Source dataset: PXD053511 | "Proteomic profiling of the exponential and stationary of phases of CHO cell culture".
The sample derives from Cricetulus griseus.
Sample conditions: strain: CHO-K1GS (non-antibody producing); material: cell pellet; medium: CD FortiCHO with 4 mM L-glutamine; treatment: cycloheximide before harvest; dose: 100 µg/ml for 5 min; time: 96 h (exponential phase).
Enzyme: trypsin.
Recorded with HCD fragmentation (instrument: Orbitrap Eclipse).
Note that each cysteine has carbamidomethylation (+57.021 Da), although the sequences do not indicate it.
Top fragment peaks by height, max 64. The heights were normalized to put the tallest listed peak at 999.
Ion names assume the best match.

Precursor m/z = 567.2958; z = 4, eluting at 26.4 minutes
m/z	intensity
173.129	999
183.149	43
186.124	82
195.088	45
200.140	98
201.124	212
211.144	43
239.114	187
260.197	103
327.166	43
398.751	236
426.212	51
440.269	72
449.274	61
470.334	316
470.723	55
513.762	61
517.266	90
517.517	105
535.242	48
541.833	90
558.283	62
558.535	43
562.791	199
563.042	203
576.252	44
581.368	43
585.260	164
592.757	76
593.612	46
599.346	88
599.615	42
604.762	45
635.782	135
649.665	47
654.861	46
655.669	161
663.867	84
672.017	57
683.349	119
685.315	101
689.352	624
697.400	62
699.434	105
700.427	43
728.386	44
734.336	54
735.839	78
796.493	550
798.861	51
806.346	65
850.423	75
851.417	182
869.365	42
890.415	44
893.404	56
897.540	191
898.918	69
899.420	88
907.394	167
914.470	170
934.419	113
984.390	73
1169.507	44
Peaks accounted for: a2 (173.129) | internal-PL-CO (183.149) | internal-GK (186.124) | b2 (201.124) | internal-PL (211.144) | internal-TH (239.114) | y2 (260.197) | internal-PTQ (327.166) | y7²⁺ (398.751) | y8-H2O²⁺ (440.269) | y8²⁺ (449.274) | y4 (470.334) | b8²⁺ (470.723) | y18⁴⁺ (517.266) | y18⁴⁺+i (517.517) | b9²⁺ (535.242) | y10²⁺ (541.833) | precursor-H2O⁴⁺ (562.791) | precursor-NH3⁴⁺ (563.042) | y5-NH3 (581.368) | b10²⁺ (592.757) | y11²⁺ (599.346) | b16³⁺ (599.615) | y12-H2O²⁺ (654.861) | y17³⁺ (655.669) | y12²⁺ (663.867) | b12²⁺ (685.315) | y18³⁺ (689.352) | y6 (699.434) | y13²⁺ (728.386) | b13²⁺ (735.839) | y7 (796.493) | y15²⁺ (850.423) | y8 (897.540) | b16²⁺ (898.918) | b16²⁺+i (899.420) | y16²⁺ (914.470)
Best hit: SITHKDEEEDGKTPTQPLLK
Chance of being right: 99%
Other candidates: n/a
PTMs: none; Molecular formula: C97H160N26O36; Calculated monoisotopic mass: 2265.1489 Da; Mass error: +2.3 ppm; Matched intensity: 74%; Bonds covered: 13 of 19; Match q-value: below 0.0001; Protein match: Solute carrier family 12 member 2 isoform X2 (Slc12a2, A0A8C2MVG7); Observed mass: 2265.154 Da; Residues the ladder does not order: S1-I2, D6-E7, G11-K12, T15-Q16, P17-L18, L19-K20